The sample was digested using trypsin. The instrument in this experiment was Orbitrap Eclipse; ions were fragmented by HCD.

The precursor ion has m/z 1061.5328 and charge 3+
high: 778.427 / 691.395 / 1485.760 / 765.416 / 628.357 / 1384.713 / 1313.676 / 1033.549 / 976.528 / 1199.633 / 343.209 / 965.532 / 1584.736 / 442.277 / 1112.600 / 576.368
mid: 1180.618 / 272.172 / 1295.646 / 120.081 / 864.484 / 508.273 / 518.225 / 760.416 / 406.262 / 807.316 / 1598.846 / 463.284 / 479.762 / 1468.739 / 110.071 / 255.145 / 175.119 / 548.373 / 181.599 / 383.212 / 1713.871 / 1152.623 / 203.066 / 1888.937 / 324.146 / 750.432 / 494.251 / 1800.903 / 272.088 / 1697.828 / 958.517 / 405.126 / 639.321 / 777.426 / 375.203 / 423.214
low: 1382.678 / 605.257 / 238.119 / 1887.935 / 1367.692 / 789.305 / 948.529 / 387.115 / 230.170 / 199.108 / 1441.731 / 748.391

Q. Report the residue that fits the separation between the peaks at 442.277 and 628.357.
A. Difference 186.080, in line with tryptophan (W) (residue mass 186.079).

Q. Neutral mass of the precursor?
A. Take the m/z, subtract 1.00728, multiply what remains by 3, and you get 3181.577 Da.

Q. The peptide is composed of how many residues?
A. Number of residues: 27.

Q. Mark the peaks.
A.
175.119: y1
272.172: y2
343.209: y3
442.277: y4
628.357: y5
765.416: y6
383.212: y6^2+
864.484: y7
965.532: y8
1112.600: y9
1199.633: y10
1313.676: y11
1384.713: y12
1485.760: y13
1598.846: y14
1713.871: y15
1800.903: y16
1887.935: y17
406.262: b1
463.284: b2
576.368: b3
691.395: b4
778.427: b5
976.528: b7
1033.549: b8
1180.618: b9
1295.646: b10
1382.678: b11
1584.736: b13
1697.828: b14
255.145: y2-NH3
748.391: y6-NH3
1367.692: y12-NH3
1468.739: y13-NH3
760.416: b5-H2O
958.517: b7-H2O
548.373: a3
750.432: a5
948.529: a7
1152.623: a9
199.108: internal-PT
203.066: internal-DS
324.146: internal-HW
405.126: internal-DSSD
423.214: internal-VHW
494.251: internal-HWVA
518.225: internal-PTGFD
605.257: internal-PTGFDS
110.071: imm H
120.081: imm F
1888.937: y17 isotope

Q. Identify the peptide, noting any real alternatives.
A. (tmtpro)-TGLDSPTGFDSSDITANSFTVHWVAPR (confidence 0.99)

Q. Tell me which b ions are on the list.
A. b1, b2, b3, b4, b5, b7, b8, b9, b10, b11, b13 and b14.

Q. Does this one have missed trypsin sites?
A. No site was missed.